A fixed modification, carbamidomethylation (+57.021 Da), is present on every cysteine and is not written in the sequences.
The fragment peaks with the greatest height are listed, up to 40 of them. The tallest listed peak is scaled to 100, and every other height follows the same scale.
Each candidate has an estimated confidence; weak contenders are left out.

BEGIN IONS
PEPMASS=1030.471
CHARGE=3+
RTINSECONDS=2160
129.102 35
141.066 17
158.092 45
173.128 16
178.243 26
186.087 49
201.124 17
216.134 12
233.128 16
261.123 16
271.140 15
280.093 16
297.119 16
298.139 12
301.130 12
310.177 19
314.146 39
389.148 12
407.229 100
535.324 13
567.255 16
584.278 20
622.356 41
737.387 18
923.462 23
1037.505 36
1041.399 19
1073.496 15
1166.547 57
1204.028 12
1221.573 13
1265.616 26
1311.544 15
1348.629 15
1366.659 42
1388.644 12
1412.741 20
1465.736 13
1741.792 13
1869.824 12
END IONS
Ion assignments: 310.177 -> y(2)+ +YK | 407.229 -> y(3)+ +P | 535.324 -> y(4)+ +K | 622.356 -> y(5)+ +S | 737.387 -> y(6)+ +D | 923.462 -> y(7)+ +W | 1037.505 -> y(8)+ +N | 1166.547 -> y(9)+ +E | 1265.616 -> y(10)+ +V | 1366.659 -> y(11)+ +T | 1465.736 -> y(12)+ +V | 1869.824 -> y(15)+ +ECD | 1204.028 -> y(19)++ | 1388.644 -> y(23)++ | 186.087 -> b(2)+ +NA | 314.146 -> b(3)+ +Q | 584.278 -> b(6)+ +GNV | 1073.496 -> b(10)+ | 129.102 -> y(1)-H2O+ | 297.119 -> b(3)-NH3+ | 567.255 -> b(6)-NH3+ | 158.092 -> a(2)+ | 173.128 -> int(VT-CO) | 201.124 -> int(VT) | 216.134 -> int(SK) | 233.128 -> int(PY-CO) | 261.123 -> int(PY) | 271.140 -> int(GNV) | 301.130 -> int(NW) | 389.148 -> int(WDS)
Possible identities: {"NAQGNVVM[Oxidation]DKFECDVTVENWDSKPYK": "99%"}
PTMs: oxidation on M8
Molecular formula: C133H201N35O46S2
Calculated mass: 3088.3906 Da
Share of listed intensity explained: 82%
Backbone bonds with an ion: 17 of 25
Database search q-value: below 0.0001
Order taken from the database: N1-A2, G4-V6, M8-K10, E12-D14, Y25-K26

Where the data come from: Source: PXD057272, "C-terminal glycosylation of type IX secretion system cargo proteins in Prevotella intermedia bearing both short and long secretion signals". Sample from Prevotella intermedia ATCC 25611 = DSM 20706. Sample details: strain: ATCC 25611; medium: brain-heart infusion and tryptic soy broth with hemin, vitamin K and cysteine; time: 24 h growth. The proteins underwent trypsin digestion. Acquisition instrument: Orbitrap Fusion Lumos.